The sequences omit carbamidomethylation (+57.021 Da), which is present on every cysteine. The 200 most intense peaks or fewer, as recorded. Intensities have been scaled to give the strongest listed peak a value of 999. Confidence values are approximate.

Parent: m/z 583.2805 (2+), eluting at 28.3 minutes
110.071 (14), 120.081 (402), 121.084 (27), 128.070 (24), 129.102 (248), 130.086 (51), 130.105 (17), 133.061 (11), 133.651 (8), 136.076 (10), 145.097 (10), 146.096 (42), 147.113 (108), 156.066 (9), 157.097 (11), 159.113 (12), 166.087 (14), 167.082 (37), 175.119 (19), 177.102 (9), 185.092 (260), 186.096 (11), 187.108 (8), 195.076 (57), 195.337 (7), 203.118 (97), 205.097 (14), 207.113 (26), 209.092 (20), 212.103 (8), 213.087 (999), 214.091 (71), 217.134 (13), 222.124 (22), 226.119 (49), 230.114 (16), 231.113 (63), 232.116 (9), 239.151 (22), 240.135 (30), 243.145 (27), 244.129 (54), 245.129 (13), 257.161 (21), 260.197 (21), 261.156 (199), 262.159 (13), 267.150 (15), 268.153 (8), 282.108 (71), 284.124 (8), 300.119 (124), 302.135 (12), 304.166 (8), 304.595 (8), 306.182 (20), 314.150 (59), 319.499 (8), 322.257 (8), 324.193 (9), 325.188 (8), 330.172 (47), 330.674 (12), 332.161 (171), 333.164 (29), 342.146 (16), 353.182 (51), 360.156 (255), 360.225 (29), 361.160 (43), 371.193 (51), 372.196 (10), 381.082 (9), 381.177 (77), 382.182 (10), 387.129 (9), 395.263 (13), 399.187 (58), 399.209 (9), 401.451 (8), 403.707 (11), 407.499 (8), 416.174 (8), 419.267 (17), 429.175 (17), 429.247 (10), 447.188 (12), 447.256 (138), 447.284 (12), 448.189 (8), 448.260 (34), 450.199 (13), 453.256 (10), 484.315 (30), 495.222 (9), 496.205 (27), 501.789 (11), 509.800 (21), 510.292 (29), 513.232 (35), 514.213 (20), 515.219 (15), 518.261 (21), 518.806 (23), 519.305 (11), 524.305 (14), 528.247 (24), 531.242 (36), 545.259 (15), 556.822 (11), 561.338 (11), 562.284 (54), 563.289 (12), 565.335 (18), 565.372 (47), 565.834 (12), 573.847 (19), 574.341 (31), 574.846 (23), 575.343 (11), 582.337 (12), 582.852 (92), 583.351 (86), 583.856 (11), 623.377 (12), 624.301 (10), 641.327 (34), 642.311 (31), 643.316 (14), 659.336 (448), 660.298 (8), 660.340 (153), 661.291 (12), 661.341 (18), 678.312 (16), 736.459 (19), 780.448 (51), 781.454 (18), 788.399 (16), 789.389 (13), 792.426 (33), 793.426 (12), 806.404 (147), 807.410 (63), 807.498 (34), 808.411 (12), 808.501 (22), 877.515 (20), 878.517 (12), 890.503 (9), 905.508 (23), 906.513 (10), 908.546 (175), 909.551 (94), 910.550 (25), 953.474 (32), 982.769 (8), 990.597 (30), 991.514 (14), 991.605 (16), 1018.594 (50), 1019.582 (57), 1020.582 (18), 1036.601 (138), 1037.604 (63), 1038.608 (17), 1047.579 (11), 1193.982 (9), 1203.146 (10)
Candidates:
#1 (+26.02)-EGFFPDSVNK (confidence 90%)
PTMs: an acetaldehyde adduct on the N-terminus | Calculated monoisotopic mass: 1164.5451 Da | Bonds covered: 9 of 9 | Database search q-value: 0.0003 | Stretches of unproven order: none
Peak identities: 213.087 = b2+; 659.336 = y6+; 120.081 = Imm-F; 185.092 = a2+; 360.156 = b3+; 129.102 = y1-H2O+; 261.156 = y2+; 332.161 = a3+; 660.340 = y6+ 13C; 806.404 = y7+; 447.256 = y4+; 300.119 = int PDS; 147.113 = y1+; 282.108 = int PDS-H2O; 214.091 = b2+ 13C; 807.410 = y7+ 13C; 399.187 = int PDSV; 195.076 = b2-H2O+; 562.284 = y5+; 244.129 = y2-NH3+; 130.086 = y1-NH3+; 330.172 = y6++; 361.160 = b3+ 13C; 513.232 = int PDSVN; 448.260 = y4+ 13C; 641.327 = y6-H2O+; 953.474 = y8+; 642.311 = y6-NH3+; 333.164 = a3+ 13C; 360.225 = y3+; 121.084 = Imm-F 13C; 243.145 = y2-H2O+; 128.070 = a1+; 661.341 = y6+ 13C2; 130.105 = y1-H2O+ 13C; 788.399 = y7-H2O+; 342.146 = b3-H2O+; 545.259 = y5-NH3+; 643.316 = y6-NH3+ 13C; 205.097 = int GF; 217.134 = int FP-CO; 245.129 = int FP; 262.159 = y2+ 13C; 159.113 = int SV-CO; 330.674 = y6++ 13C; 563.289 = y5+ 13C; 808.411 = y7+ 13C2; 302.135 = int DSV; 447.188 = int FPDS; 186.096 = a2+ 13C; 403.707 = y7++; 429.247 = y4-H2O+; 156.066 = b1+; 177.102 = int GF-CO; 187.108 = int SV; 284.124 = int DSV-H2O

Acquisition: The protease here was trypsin. Instrument = Q Exactive.